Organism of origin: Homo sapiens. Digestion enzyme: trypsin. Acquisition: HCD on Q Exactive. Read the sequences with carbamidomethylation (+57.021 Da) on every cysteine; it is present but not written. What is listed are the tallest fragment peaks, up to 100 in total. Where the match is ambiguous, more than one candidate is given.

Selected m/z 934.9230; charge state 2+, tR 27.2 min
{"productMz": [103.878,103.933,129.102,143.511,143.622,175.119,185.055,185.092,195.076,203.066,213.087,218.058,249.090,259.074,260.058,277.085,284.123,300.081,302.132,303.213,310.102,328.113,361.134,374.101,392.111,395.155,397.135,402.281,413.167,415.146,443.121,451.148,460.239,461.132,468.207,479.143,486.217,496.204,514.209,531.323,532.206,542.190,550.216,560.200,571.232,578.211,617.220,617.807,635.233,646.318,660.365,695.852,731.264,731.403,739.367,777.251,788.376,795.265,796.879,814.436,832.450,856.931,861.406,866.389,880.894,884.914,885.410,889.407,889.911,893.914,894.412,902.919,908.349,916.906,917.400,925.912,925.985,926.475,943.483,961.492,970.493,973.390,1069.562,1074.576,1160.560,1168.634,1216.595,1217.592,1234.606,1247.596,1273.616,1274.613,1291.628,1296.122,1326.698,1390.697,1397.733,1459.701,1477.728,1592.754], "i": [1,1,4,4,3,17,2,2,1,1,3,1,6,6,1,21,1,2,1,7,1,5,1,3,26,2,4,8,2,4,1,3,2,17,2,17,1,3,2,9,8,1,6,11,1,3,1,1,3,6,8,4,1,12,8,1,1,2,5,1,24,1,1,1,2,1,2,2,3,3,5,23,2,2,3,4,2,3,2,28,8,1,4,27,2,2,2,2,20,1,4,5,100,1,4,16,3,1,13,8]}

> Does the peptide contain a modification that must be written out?
Yes, report oxidation on M1.

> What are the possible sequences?
M[Oxidation]EDSVGCLETAEEVKR - high

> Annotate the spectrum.
- 1291.628: y11+
- 961.492: y8+
- 1074.576: y9+
- 392.111: b3+
- 832.450: y7+
- 902.919: p-CH4SO++
- 277.085: b2+
- 1234.606: y10+
- 479.143: b4+
- 461.132: b4-H2O+
- 175.119: y1+
- 1390.697: y12+
- 1477.728: y13+
- 731.403: y6+
- 560.200: b5-H2O+
- 531.323: y4+
- 660.365: y5+
- 1592.754: y14+
- 402.281: y3+
- 739.367: y13++
- 303.213: y2+
- 550.216: a5+
- 249.090: a2+
- 259.074: b2-H2O+
- 646.318: y11++
- 796.879: y14++
- 328.113: b3-CH4SO+
- 1274.613: y11-NH3+
- 415.146: b4-CH4SO+
- 1273.616: y11-H2O+
- 925.912: p-H2O++
- 695.852: y12++
- 374.101: b3-H2O+
- 578.211: b5+
- 213.087: b2-CH4SO+
- 635.233: b6+
- 451.148: a4+
- 943.483: y8-H2O+
- 1217.592: y10-H2O+ isotope
- 795.265: b7+
- 185.055: internal DS-H2O
- 514.209: b5-CH4SO+
- 908.349: b8+
- 1216.595: y10-H2O+
- 284.123: internal DSV-H2O
- 731.264: b7-CH4SO+
- 617.220: b6-H2O+
- 861.406: y15++
- 218.058: internal GC
- 617.807: y10++
- 571.232: b6-CH4SO+
- 777.251: b7-H2O+
- 302.132: internal DSV
- 203.066: internal DS
- 973.390: b9-CH4SO+
- 814.436: y7-H2O+

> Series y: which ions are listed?
y1, y2, y3, y4, y5, y6, y7, y8, y9, y10, y11, y12, y13, y14 and y15.

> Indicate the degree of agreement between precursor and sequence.
The expected m/z is 934.9219, making the error +1.2 ppm.

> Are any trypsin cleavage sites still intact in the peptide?
1 in total, after K15.

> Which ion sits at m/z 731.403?
The ion y6+ gives the peak at m/z 731.403; it corresponds to the last 6 residues (AEEVKR), charge 1+.